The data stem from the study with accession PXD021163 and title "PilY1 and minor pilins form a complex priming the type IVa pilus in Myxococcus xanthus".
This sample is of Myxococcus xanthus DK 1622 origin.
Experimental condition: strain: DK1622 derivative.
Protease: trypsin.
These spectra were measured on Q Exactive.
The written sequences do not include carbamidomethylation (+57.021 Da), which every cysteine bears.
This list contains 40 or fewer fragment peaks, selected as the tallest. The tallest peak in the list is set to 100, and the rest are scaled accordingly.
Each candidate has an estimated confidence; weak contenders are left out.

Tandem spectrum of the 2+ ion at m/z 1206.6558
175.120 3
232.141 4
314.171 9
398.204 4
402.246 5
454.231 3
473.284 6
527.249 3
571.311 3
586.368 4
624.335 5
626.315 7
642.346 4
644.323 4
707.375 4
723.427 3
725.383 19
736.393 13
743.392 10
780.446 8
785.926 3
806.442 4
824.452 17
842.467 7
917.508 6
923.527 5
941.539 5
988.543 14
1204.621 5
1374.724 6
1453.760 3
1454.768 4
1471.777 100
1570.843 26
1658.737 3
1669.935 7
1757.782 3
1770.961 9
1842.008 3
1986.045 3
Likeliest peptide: VVDLGSATVVPGLTDAHGHLAGLGR
Probability: 99%
Formula: C105H174N32O33 | Theoretical neutral mass: 2411.2921 Da | Intensity explained: 88% | Cleavages seen: 18 of 24 | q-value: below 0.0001 | Organism: Myxococcus xanthus | Order taken from the database: V1-D3, G5-S6, G12-L13, T14-D15, G22-L23
Ions assigned:
| m/z | ion |
|---|---|
| 175.120 | y1+ |
| 232.141 | y2+ |
| 314.171 | b3+ |
| 402.246 | y4+ |
| 473.284 | y5+ |
| 571.311 | b6+ |
| 586.368 | y6+ |
| 624.335 | b7-H2O+ |
| 642.346 | b7+ |
| 723.427 | y7+ |
| 725.383 | b8-H2O+ |
| 736.393 | y15++ |
| 743.392 | b8+ |
| 780.446 | y8+ |
| 785.926 | y16++ |
| 824.452 | b9-H2O+ |
| 842.467 | b9+ |
| 917.508 | y9+ |
| 923.527 | b10-H2O+ |
| 941.539 | b10+ |
| 988.543 | y10+ |
| 1204.621 | y12+ |
| 1374.724 | y14+ |
| 1453.760 | y15-H2O+ |
| 1454.768 | y15-H2O+ M+1 |
| 1471.777 | y15+ |
| 1570.843 | y16+ |
| 1770.961 | y18+ |
| 1842.008 | y19+ |
| 1986.045 | y21+ |